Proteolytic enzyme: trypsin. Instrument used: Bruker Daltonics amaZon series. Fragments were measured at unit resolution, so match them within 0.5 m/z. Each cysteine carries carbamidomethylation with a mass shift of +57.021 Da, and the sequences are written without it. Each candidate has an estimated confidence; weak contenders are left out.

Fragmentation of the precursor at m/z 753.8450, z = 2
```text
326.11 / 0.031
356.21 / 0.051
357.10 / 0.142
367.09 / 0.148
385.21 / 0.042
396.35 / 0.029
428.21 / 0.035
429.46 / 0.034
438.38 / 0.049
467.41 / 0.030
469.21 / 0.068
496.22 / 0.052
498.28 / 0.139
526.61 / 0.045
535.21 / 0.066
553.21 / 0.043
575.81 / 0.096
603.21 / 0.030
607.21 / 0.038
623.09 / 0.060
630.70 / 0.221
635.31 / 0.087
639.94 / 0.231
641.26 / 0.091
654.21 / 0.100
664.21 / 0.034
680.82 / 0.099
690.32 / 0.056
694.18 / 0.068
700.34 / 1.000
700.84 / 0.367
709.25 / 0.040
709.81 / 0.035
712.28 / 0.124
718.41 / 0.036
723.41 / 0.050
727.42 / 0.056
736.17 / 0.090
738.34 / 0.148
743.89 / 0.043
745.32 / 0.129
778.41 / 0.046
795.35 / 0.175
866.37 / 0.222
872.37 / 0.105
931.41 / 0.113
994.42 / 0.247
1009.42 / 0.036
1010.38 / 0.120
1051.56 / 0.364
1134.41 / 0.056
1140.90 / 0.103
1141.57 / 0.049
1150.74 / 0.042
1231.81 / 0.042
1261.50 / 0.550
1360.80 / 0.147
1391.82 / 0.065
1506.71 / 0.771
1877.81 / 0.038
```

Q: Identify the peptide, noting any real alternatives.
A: VEQVGGAACHMGYK
Probability: 99%

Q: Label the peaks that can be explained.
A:
m/z 1261.50: y(12)-NH3
m/z 1051.56: y(10)
m/z 994.42: y(9)
m/z 639.94: y(12)^2+
m/z 866.37: y(7)
m/z 795.35: y(6)
m/z 367.09: y(3)
m/z 1360.80: b(13)
m/z 357.10: b(3)
m/z 498.28: y(4)
m/z 712.28: b(8)
m/z 872.37: b(9)
m/z 680.82: b(13)^2+
m/z 575.81: y(11)^2+
m/z 641.26: b(7)
m/z 635.31: y(5)
m/z 694.18: b(8)-H2O
m/z 469.21: y(8)^2+
m/z 496.22: b(5)-NH3
m/z 438.38: b(4)-H2O
m/z 778.41: y(6)-NH3
m/z 553.21: b(6)-NH3
m/z 1009.42: b(10)
m/z 428.21: a(4)

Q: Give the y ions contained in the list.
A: y3, y4, y5, y6, y7, y8, y9, y10, y11 and y12.

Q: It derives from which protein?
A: Phosphoribosyl-AMP cyclohydrolase (hisI, A0A975BN82), residues 84 to 97.

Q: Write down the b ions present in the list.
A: b3, b7, b8, b9, b10 and b13.

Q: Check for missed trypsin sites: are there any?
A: It has none.